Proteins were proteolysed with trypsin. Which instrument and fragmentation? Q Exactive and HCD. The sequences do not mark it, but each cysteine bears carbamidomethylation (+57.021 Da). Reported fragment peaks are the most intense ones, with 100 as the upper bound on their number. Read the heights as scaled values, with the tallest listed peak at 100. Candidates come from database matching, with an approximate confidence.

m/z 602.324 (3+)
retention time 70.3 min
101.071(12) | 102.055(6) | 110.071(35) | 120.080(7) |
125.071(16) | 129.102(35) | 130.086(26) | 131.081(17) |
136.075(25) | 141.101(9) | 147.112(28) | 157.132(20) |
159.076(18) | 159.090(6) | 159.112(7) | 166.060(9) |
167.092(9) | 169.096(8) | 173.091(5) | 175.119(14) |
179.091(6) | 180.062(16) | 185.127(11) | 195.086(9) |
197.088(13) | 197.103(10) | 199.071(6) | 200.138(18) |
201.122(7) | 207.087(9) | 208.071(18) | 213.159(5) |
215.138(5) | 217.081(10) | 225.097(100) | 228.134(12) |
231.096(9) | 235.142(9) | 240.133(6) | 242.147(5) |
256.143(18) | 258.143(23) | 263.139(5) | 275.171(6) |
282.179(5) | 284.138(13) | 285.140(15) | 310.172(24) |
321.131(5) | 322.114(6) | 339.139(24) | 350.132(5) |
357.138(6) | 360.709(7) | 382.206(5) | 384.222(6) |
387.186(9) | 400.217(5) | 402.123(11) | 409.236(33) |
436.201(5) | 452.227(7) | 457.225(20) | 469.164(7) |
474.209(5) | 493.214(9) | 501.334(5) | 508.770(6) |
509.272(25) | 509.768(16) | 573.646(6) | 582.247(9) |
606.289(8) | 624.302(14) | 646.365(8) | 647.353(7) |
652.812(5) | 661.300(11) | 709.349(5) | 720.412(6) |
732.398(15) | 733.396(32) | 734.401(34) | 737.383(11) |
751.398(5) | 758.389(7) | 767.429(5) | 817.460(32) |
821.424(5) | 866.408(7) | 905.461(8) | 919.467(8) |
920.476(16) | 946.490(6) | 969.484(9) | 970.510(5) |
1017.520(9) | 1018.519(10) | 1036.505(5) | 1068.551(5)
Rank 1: SHNITALVSDHELIQK (99%)
Molecular formula: C78H129N23O26
Intensity explained: 35%
Cleavages seen: 11 of 15
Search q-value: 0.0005
Observed mass: 1803.950 Da
Explained peaks: 101.07 immonium Q, 102.06 immonium E, 110.07 immonium H, 129.10 y(1)-18, 130.09 y(1)-17, 147.11 y(1), 197.10 a(2), 207.09 b(2)-18, 225.10 b(2), 258.14 y(2)-17, 275.17 y(2), 321.13 b(3)-18, 322.11 b(3)-17, 339.14 b(3), 384.22 y(6)^2, 400.22 NITA internal, 452.23 b(4), 469.16 SDHE internal, 501.33 y(4), 606.29 b(6)-18, 624.30 b(6), 652.81 b(12)^2, 709.35 b(13)^2, 737.38 b(7), 767.43 y(6), 821.42 b(15)-17^2, 905.46 b(9)-18, 969.48 y(8), 1068.55 y(9)